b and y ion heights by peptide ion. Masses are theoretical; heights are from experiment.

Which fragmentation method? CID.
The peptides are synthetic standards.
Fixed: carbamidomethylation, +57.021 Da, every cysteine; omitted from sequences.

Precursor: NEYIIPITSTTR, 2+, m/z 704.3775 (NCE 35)
244.0928	80	b2
276.1666	10	y2
377.2143	10	y3
388.2191	20	y7++
407.1561	300	b3
444.7611	20	y8++
464.2463	40	y4
501.3031	20	y9++
520.2402	370	b4
565.2940	50	y5
582.8348	60	y10++
633.3243	450	b5
647.3561	60	y11++
678.3781	30	y6
730.3770	10	b6
775.4308	999	y7
843.4611	20	b7
888.5149	450	y8
944.5088	20	b8
1001.5990	230	y9
1031.5408	10	b9
1132.5885	20	b10
1164.6624	180	y10
1233.6361	20	b11

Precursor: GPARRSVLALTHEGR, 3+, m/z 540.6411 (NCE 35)
175.1190	40	y1
232.1404	310	y2
249.6246	30	y4++
269.6641	80	b5++
300.1484	30	y5++
313.1801	30	b6++
356.6905	30	y6++
361.1830	40	y3
362.7143	30	b7++
382.2197	30	b4
392.2090	20	y7++
419.2563	30	b8++
448.7511	30	y8++
454.7749	70	b9++
498.2419	110	y4
511.3169	100	b10++
561.8408	110	b11++
599.2896	130	y5
619.8518	20	y11++
625.3528	20	b6
630.3702	250	b12++
694.8915	999	b13++
712.3737	90	y6
723.4022	260	b14++
724.4213	70	b7
733.4210	230	y13++
781.9473	60	y14++
783.4108	100	y7
896.4948	40	y8
995.5632	30	y9
1082.5953	30	y10

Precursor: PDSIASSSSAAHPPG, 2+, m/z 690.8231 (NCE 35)
213.0870	70	b2
270.1448	669	y3
300.1190	180	b3
407.2037	140	y4
413.2031	160	b4
449.2067	10	y10++
478.2408	100	y5
484.2402	250	b5
484.7253	50	y11++
541.2673	90	y12++
549.2780	190	y6
556.2543	90	b12++
571.2722	150	b6
584.7833	50	y13++
604.7808	90	b13++
636.3100	250	y7
642.2968	110	y14++
653.3071	260	b14++
658.3043	200	b7
723.3420	440	y8
745.3363	50	b8
810.3741	480	y9
832.3683	50	b9
897.4061	989	y10
903.4054	70	b10
968.4432	999	y11
974.4425	120	b11
1081.5272	90	y12
1111.5015	989	b12
1168.5593	180	y13
1208.5542	40	b13
1283.5862	30	y14

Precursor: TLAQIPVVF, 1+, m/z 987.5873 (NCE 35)
286.1761	10	b3
414.2347	50	b4
461.2758	649	y4
527.3188	440	b5
574.3599	70	y5
624.3715	10	b6
702.4185	90	y6
723.4399	140	b7
773.4556	40	y7
822.5084	999	b8